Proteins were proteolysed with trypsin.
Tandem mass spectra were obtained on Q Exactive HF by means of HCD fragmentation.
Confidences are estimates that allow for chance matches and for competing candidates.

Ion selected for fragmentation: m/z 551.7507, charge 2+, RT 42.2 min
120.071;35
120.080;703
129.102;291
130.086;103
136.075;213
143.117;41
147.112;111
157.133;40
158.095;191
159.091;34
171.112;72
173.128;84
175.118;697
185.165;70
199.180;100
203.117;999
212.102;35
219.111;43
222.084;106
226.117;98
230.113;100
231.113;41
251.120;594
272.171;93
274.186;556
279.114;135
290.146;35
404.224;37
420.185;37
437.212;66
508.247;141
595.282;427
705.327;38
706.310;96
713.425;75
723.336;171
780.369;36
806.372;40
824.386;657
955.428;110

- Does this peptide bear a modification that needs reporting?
  The answer is no.

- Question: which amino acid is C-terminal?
  Arginine, symbol R.

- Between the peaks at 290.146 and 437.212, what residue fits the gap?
  A residue mass of 147.068, that of phenylalanine (F), matches the observed gap of 147.066.

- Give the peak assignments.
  [(175.118, "y1+ +R"), (290.146, "y2+ +D"), (437.212, "y3+ +F"), (508.247, "y4+ +A"), (595.282, "y5+ +S"), (723.336, "y6+ +Q"), (824.386, "y7+ +T"), (955.428, "y8+ +M"), (279.114, "b2+ +FM"), (158.095, "y1-NH3+"), (420.185, "y3-NH3+"), (705.327, "y6-H2O+"), (706.310, "y6-NH3+"), (806.372, "y7-H2O+"), (251.120, "a2+"), (212.102, "int TQ-H2O"), (219.111, "int AF"), (230.113, "int TQ"), (120.080, "immonium F")]

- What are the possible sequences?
  FMTQSAFDR
ID confidence: 99%

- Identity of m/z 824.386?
  For m/z 824.386, the assignment is y7+: the last 7 residues (TQSAFDR), charge 1+.